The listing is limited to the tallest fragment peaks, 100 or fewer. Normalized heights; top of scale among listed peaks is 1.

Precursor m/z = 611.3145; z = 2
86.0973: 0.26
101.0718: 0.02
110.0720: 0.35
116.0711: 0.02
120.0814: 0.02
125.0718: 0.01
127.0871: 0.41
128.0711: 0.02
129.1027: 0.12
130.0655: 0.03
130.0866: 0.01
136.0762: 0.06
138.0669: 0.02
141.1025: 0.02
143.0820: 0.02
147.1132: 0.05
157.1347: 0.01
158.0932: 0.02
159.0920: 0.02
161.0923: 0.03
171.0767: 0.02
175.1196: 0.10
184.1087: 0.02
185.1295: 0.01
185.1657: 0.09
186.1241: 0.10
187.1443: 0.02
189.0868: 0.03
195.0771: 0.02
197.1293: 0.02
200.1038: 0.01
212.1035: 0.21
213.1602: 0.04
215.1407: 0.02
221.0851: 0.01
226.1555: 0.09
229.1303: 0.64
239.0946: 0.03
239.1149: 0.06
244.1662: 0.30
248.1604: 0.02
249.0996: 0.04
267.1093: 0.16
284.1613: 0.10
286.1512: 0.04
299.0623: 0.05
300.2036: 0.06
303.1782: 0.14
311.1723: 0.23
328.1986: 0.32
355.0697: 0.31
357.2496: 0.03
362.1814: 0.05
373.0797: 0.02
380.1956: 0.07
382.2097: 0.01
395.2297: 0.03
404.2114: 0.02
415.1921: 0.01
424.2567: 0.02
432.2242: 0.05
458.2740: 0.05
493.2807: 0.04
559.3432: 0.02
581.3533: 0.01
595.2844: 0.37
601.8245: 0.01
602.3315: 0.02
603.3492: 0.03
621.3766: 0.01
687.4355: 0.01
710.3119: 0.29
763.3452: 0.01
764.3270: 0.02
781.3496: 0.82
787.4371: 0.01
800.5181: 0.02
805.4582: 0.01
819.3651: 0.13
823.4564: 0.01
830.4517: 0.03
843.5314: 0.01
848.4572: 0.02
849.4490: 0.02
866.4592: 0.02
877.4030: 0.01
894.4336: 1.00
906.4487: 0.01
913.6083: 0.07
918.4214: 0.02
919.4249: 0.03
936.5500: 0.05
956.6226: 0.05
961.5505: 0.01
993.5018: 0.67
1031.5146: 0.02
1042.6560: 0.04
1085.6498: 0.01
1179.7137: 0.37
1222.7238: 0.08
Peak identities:
175.12: y1+
303.18: y2+
432.22: y3+
595.28: y4+
710.31: y5+
781.35: y6+
894.43: y7+
993.50: y8+
229.13: b2+
328.20: b3+
158.09: y1-NH3+
286.15: y2-NH3+
415.19: y3-NH3+
763.35: y6-H2O+
764.33: y6-NH3+
877.40: y7-NH3+
212.10: b2-NH3+
311.17: b3-NH3+
424.26: b4-NH3+
300.20: a3+
157.13: internal-IA-CO
185.13: internal-IA
185.17: internal-VI-CO
213.16: internal-VI
86.10: immonium L/I
101.07: immonium Q
136.08: immonium Y
Peptide: GK[+43.0058]VIADYEQR, probability 0.90
Chemical formula: C52H84N16O18
Bonds covered: 8 of 9
Taxon: Enterobacter cloacae
Residues whose order the peaks leave open: G1-K2

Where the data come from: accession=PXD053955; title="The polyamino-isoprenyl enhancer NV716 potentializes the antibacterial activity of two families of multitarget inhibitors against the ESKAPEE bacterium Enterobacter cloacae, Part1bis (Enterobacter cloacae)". Material from Enterobacter cloacae was analysed. The sample: strain: ATCC 23355; material: cell lysate; extract: streptavidin enrichment of click-labelled proteins. The peptides result from digestion with trypsin. The instrument was Q Exactive Plus. Charge deconvolution was applied to those fragments whose charge was readable.